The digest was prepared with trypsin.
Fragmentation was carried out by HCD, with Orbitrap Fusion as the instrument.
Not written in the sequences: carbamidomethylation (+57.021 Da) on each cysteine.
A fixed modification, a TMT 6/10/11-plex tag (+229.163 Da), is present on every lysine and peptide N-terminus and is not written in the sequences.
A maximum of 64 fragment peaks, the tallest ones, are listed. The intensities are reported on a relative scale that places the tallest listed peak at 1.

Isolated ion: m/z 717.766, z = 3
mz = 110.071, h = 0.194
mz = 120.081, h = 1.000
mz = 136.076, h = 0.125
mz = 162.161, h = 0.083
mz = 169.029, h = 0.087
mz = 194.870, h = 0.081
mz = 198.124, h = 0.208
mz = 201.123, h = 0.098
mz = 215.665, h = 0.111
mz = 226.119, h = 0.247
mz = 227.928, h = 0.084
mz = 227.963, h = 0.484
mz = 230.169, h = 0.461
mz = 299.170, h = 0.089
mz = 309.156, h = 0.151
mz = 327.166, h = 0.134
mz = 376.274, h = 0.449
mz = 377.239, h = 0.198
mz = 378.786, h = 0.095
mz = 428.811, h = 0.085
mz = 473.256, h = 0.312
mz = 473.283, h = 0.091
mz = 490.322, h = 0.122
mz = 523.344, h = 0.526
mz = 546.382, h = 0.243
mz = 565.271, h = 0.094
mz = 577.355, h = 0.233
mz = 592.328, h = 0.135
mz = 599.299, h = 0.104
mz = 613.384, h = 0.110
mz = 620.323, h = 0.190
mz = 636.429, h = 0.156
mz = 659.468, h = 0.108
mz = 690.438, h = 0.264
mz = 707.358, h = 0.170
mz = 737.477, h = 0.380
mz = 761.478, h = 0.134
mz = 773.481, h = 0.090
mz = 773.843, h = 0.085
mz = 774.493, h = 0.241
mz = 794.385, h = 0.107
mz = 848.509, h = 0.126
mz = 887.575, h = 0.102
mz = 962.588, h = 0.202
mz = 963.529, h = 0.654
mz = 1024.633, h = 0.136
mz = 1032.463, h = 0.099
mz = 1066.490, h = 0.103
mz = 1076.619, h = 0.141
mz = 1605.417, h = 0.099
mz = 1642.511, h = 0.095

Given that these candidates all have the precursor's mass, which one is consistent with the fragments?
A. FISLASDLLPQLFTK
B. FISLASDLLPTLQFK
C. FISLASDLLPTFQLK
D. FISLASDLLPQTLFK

D, FISLASDLLPQTLFK. b and y ions matched in the spectrum: 11 for A, 11 for B, 10 for C and 13 for D.

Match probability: 99%
Assignments:
y1	376.274
y2	523.344
y3	636.429
y4	737.477
y6	962.588
b1	377.239
b2	490.322
b3	577.355
b4	690.438
b5	761.478
b6	848.509
b7	963.529
b8	1076.619
y6-NH3(2+)	473.283
internal-PQ-CO	198.124
internal-IS	201.123
internal-PQ	226.119
internal-PQT-H2O	309.156
internal-PQT	327.166
immonium F	120.081
tag ion	230.169